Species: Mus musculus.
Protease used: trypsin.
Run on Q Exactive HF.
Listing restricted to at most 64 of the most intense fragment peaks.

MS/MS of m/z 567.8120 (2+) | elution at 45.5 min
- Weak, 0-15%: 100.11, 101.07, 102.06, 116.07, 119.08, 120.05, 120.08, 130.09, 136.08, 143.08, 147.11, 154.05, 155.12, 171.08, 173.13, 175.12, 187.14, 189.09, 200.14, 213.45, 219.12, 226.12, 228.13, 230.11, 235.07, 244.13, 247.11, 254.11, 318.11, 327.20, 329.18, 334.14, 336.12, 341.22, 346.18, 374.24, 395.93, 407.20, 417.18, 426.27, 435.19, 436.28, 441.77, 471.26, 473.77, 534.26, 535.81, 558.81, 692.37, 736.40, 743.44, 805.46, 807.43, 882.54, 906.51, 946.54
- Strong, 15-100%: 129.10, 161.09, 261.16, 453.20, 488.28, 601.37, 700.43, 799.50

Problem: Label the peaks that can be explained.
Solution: y1 +K 147.11, y2 +N 261.16, y3 +I 374.24, y4 +N 488.28, y5 +L 601.37, y6 +V 700.43, y7 +V 799.50, y8 +M[Oxidation] 946.54, y8++ 473.77, b2 +TS 189.09, b3 +M[Oxidation] 336.12, b4 +V 435.19, b5 +V 534.26, y1-H2O 129.10, y1-NH3 130.09, y2-NH3 244.13, y4-NH3 471.26, y8-CH4SO 882.54, y8-CH4SO++ 441.77, b2-H2O 171.08, b3-H2O 318.11, b4-H2O 417.18, a2 161.09, a4 407.20, parent-CH4SO++ 535.81, parent-H2O++ 558.81, int(LN-CO) 200.14, int(M[Oxidation]V-CO) 219.12, int(LN) 228.13, int(SM[Oxidation]) 235.07, int(M[Oxidation]V) 247.11, int(VLN) 327.20, int(SM[Oxidation]V) 334.14, int(LNI) 341.22, int(M[Oxidation]VV) 346.18, int(VVLN) 426.27

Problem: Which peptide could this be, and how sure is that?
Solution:
1. TSM[Oxidation]VVLNINK (99%)

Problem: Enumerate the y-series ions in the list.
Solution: y1, y2, y3, y4, y5, y6, y7 and y8.

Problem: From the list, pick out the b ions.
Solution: b2, b3, b4 and b5.

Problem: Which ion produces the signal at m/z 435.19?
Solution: Peak m/z 435.19 -> b4: the first 4 residues (TSMV), charge 1+.